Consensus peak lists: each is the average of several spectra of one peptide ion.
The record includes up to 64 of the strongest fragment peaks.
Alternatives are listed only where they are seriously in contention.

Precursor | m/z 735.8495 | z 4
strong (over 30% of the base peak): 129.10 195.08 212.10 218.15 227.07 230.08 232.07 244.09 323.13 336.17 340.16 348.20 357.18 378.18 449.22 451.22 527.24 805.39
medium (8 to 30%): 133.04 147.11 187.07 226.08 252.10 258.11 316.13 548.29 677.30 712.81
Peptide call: NPGAVNAC[+57.0215]HLSC[+57.0215]SALLQDNIADAVAC[+57.0215]AK
Confidence: 90%
Share of listed intensity explained: 77% | Order taken from the database: N1-P2, G3-A4, V5-I20, A21-A23
Interpreted peaks:
212.10,b2
449.22,y4
805.39,y8
378.18,y3
244.09,int QD
218.15,y2
357.18,int LQD
451.22,y9-NH3^2
323.13,b4-NH3
232.07,int AC[+57.0215]
340.16,b4
195.08,b2-NH3
129.10,y1-H2O
230.08,int DN
548.29,y5
258.11,int ADA
187.07,int AD
147.11,y1
133.04,imm(C(cam))
252.10,b3-NH3

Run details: Source species: Homo sapiens. Acquired with HCD fragmentation.